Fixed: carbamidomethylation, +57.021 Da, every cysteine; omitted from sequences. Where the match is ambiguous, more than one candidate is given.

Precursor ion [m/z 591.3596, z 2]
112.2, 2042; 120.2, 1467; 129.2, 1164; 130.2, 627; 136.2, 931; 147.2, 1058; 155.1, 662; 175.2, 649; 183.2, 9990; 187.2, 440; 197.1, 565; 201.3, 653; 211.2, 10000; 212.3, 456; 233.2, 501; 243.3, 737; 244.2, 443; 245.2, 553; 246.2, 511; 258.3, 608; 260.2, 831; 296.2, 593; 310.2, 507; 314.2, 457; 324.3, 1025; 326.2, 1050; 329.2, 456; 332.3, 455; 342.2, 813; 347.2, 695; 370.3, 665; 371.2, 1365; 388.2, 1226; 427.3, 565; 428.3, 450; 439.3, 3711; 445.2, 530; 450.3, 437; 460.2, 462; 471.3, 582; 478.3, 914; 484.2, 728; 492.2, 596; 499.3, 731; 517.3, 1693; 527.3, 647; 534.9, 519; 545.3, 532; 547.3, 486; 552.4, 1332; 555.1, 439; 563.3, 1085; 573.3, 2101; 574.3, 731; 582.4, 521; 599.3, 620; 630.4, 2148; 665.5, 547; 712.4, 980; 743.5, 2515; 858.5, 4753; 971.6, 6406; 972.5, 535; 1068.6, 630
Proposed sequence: unknown

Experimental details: Sample conditions: organism: Salmonella enterica serovar Typhimurium; material: cells; medium: M9CA medium with glucose. The peptides result from digestion with trypsin. Acquisition was done on Orbitrap Fusion Lumos. The fragment scans are low resolution (about ±0.5 m/z).